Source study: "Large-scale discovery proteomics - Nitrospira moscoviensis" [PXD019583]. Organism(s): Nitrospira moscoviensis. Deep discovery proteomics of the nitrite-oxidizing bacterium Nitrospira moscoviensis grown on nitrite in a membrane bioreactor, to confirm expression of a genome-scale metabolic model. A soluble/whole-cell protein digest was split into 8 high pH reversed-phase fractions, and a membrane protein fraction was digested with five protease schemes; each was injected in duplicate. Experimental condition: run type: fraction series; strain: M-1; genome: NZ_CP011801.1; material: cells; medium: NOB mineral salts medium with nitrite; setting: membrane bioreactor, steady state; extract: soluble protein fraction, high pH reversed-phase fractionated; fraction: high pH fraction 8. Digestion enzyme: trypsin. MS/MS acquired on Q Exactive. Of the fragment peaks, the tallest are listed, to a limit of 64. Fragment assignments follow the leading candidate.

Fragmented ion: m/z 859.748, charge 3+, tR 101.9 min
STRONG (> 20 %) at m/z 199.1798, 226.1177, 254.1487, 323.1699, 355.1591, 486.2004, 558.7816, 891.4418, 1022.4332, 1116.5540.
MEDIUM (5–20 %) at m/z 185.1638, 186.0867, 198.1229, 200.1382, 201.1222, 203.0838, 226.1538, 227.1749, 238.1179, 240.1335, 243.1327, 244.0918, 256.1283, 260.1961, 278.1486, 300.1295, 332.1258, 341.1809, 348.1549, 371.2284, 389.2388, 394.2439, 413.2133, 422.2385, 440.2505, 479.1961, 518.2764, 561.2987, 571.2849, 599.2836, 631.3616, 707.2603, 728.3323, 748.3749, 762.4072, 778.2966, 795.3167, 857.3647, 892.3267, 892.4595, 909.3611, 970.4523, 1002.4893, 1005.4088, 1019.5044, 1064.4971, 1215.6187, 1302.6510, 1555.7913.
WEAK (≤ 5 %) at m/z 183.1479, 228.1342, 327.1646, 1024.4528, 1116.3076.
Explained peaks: [(186.0867, "internal NA"), (198.1229, "internal PQ-CO"), (200.1382, "internal NI-CO"), (203.0838, "b(2)"), (226.1177, "internal PQ"), (228.1342, "internal NI"), (243.1327, "internal IE"), (254.1487, "internal PGV"), (260.1961, "y(2)"), (300.1295, "internal NAN"), (332.1258, "b(3)"), (341.1809, "internal PGVS"), (348.1549, "internal AEF"), (355.1591, "internal PQE"), (371.2284, "y(3)-H2O"), (389.2388, "y(3)"), (413.2133, "internal NANI"), (440.2505, "internal PGVSV"), (479.1961, "b(4)"), (486.2004, "internal PQEM"), (518.2764, "y(4)"), (558.7816, "y(9)++"), (599.2836, "internal PQEMI"), (631.3616, "y(5)"), (707.2603, "b(6)-NH3"), (762.4072, "y(6)"), (778.2966, "b(7)-NH3"), (795.3167, "b(7)"), (891.4418, "y(7)"), (892.3267, "b(8)-NH3"), (909.3611, "b(8)"), (1002.4893, "y(8)-NH3"), (1005.4088, "b(9)-NH3"), (1019.5044, "y(8)"), (1022.4332, "b(9)"), (1116.5540, "y(9)"), (1215.6187, "y(10)"), (1302.6510, "y(11)"), (1555.7913, "y(14)")]
Suggested sequence: MAEFMNANIPGVSVPQEMIEELK (prob. 99%)
Formula: C112H181N27O36S3
Bonds covered: 16 of 22
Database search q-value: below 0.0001
Protein: Methylenetetrahydrofolate reductase (metF, A0A0K2G846)
Position in protein: 225-247